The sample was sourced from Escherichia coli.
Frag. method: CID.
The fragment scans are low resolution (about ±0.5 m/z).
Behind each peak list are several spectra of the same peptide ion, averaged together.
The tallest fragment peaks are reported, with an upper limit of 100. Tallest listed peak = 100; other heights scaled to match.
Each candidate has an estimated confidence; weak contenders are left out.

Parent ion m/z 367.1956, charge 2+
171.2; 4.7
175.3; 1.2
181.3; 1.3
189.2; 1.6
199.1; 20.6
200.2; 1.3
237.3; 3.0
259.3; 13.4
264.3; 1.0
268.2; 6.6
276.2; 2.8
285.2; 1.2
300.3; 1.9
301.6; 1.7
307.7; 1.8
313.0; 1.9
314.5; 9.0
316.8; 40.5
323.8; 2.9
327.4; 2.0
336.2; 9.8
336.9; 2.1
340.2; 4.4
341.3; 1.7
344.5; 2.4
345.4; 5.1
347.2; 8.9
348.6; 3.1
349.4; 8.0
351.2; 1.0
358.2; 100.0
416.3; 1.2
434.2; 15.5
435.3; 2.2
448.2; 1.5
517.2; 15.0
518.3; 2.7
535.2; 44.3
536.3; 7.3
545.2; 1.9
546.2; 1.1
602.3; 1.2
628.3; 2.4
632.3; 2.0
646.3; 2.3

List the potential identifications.
TPTSATR
Reliability: 99%
Runners-up: none

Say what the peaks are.
276.2 (y2), 347.2 (y3), 434.2 (y4), 535.2 (y5), 268.2 (y5 2+), 632.3 (y6), 316.8 (y6 2+), 199.1 (b2), 517.2 (y5-H2O), 259.3 (y5-H2O 2+), 171.2 (a2), 358.2 (precursor-H2O 2+), 435.3 (y4 M+1), 536.3 (y5 M+1)

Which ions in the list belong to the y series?
y2, y3, y4, y5 and y6.

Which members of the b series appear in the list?
b2.

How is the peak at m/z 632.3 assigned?
Peak m/z 632.3 -> y6: the last 6 residues (PTSATR), charge 1+.